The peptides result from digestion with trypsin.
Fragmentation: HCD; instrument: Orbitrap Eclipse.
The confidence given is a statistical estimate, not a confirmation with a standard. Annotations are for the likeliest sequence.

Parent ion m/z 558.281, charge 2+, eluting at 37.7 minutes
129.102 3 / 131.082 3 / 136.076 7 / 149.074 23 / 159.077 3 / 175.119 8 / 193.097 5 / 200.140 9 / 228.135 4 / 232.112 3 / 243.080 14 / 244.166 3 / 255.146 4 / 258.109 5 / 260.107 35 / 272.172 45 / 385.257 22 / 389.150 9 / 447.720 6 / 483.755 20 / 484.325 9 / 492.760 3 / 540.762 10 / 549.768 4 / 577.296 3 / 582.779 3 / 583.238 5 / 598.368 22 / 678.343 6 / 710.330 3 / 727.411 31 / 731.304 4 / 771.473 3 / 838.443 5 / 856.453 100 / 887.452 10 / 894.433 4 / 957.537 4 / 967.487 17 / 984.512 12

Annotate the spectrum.
175.119 y1+ +R, 272.172 y2+ +P, 385.257 y3+ +I, 484.325 y4+ +V, 598.368 y5+ +N, 727.411 y6+ +E, 856.453 y7+ +E, 984.512 y8+ +Q, 492.760 y8++, 260.107 b2+ +MQ, 389.150 b3+ +E, 731.304 b6+ +ENV, 255.146 y2-NH3+, 838.443 y7-H2O+, 967.487 y8-NH3+, 483.755 y8-H2O++, 243.080 b2-NH3+, 232.112 a2+, 549.768 prec-NH3++, 258.109 int QE

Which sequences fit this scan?
MQEENVIPR, high

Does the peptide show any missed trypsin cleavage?
No, none.

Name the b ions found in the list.
b2, b3 and b6.

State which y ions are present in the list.
y1, y2, y3, y4, y5, y6, y7 and y8.